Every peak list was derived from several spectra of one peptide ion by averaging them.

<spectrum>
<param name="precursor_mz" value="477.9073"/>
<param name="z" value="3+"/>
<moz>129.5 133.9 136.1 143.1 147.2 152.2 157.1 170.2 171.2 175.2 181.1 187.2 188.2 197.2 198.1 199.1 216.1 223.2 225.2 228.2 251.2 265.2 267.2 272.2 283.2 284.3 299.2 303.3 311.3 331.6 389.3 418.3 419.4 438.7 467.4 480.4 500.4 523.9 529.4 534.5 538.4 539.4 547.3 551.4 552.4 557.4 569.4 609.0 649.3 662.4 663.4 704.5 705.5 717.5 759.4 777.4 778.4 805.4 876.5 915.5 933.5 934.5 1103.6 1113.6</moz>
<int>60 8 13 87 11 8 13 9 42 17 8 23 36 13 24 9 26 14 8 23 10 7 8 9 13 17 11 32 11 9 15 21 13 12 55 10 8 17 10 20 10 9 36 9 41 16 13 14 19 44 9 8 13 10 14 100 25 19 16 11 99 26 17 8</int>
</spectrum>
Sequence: NTIGIGVDDEDRK [0.99]
PTMs: none
Elemental formula: C58H98N18O24
Theoretical neutral mass: 1430.7001 Da
Explained intensity: 55%
Residues the ladder does not order: N1-T2
Fragment annotation:
y6+	777.4
y8+	933.5
y8++	467.4
y5+	662.4
y10++	552.4
a2+	188.2
y4+	547.3
y2+	303.3
y8+ iso1	934.5
b2+	216.1
y6+ iso1	778.4
b2-H2O+	198.1
y3+	418.3
y9++	523.9
y10+	1103.6
y7+	876.5
y6++	389.3
y6-H2O+	759.4
y11++	609.0
y7++	438.7
y1+	147.2
y8-H2O+	915.5
b3-H2O+	311.3
b6-H2O+	538.4
y5+ iso1	663.4
y2++	152.2
y4-H2O++	265.2

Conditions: The analysed material came from Zea mays. Tandem mass spectra were obtained by HCD. Fragments were measured at unit resolution, so match them within 0.5 m/z.